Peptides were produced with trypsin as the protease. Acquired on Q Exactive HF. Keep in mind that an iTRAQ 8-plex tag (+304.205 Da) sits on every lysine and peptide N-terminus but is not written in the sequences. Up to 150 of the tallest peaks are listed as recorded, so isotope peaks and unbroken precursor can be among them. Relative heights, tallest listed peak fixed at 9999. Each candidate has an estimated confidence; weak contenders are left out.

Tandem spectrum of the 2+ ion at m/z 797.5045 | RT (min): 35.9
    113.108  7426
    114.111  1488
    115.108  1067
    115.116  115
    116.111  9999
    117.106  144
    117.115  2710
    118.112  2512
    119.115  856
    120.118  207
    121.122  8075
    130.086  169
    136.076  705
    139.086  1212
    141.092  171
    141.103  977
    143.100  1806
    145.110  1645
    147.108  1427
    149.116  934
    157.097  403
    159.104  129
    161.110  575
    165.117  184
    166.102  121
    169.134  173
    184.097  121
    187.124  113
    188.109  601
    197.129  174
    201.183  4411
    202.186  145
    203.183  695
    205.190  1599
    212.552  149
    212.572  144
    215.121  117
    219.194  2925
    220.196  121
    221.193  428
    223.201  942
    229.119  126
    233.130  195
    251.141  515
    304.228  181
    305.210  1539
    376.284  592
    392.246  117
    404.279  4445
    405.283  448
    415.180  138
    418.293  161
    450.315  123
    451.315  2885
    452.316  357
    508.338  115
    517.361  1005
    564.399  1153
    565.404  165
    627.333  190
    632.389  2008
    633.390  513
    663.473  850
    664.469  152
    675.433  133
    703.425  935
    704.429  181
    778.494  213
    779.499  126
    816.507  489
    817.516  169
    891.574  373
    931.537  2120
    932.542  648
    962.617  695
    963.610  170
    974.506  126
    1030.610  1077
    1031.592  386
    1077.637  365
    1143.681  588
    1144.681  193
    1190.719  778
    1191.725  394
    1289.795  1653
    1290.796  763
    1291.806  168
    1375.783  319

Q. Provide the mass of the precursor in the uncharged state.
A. 1592.994 Da, calculated as (m/z − 1.00728) × 2.

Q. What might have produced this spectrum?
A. VLDALDVIK
ID confidence: 99%
Alternatives: nothing close

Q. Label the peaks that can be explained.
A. 116.111 (reporter); 121.122 (reporter); 113.108 (reporter); 404.279 (b1); 451.315 (y1); 117.115 (reporter); 118.112 (reporter); 931.537 (b6); 632.389 (b3); 305.210 (cleaved tag); 114.111 (reporter); 564.399 (y2); 1030.610 (b7); 115.108 (reporter); 517.361 (b2); 703.425 (b4); 119.115 (reporter); 663.473 (y3); 1190.719 (y8); 962.617 (y6); 932.542 (b6 iso1); 376.284 (a1); 1143.681 (b8); 633.390 (b3 iso1); 816.507 (b5); 405.283 (b1 iso1); 1191.725 (y8 iso1); 891.574 (y5); 1077.637 (y7); 452.316 (y1 iso1); 778.494 (y4); 120.118 (reporter); 1144.681 (b8 iso1); 704.429 (b4 iso1); 817.516 (b5 iso1); 565.404 (y2 iso1); 117.106 (reporter); 415.180 (internal DALD); 675.433 (a4); 229.119 (internal LD); 779.499 (y4 iso1); 115.116 (reporter)

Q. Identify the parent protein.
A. Carbonic anhydrase (A0A3Q1GA66), residues 159 to 167; number of other genes with the same peptide: 1.

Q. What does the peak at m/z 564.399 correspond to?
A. Assignment for m/z 564.399: y2, i.e. the last 2 residues (IK), charge 1+.